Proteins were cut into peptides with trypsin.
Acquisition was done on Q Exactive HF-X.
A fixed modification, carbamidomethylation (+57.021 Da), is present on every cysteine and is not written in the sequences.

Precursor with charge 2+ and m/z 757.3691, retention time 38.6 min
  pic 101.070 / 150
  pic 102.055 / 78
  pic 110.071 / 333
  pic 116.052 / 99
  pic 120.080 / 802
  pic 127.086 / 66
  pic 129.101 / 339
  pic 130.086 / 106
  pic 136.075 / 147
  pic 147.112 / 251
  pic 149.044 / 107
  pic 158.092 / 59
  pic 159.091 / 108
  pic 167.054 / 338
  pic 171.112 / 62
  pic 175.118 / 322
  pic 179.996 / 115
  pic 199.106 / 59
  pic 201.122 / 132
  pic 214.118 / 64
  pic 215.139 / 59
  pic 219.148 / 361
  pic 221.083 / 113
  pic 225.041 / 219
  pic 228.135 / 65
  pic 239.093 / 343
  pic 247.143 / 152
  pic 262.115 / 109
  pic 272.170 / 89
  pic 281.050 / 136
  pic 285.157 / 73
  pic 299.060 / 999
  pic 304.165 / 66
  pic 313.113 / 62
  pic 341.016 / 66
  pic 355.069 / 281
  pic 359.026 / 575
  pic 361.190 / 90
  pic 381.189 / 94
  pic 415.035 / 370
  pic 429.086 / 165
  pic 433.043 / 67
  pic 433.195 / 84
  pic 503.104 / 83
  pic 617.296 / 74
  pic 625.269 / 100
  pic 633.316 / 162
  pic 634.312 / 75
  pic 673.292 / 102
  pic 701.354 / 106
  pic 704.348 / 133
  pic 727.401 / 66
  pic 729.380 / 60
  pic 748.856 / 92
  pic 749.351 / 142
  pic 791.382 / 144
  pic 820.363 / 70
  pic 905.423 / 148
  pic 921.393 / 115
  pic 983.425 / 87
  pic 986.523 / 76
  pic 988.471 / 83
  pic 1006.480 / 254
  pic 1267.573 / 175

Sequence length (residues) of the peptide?
Peptide length = 15 residues.

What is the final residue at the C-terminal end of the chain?
K, that is, lysine.

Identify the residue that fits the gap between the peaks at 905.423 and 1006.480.
The gap equals 101.057 and corresponds to threonine (T), which has a residue mass of 101.048.

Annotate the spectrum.
120.080: imm(F), 219.148: a2, 129.101: y1-H2O, 1006.480: y10, 147.112: y1, 1267.573: y13, 633.316: y6, 247.143: b2, 905.423: y9, 791.382: y8, 704.348: y7, 262.115: int(FGG), 130.086: y1-NH3, 748.856: parent-NH3(2+), 361.190: b4, 433.195: y4, 988.471: y10-H2O, 634.312: y13(2+), 285.157: int(LNG), 304.165: b3

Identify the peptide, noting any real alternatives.
  VFGGFTNSASLNGDK, probability 0.99

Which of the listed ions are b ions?
b2, b3 and b4.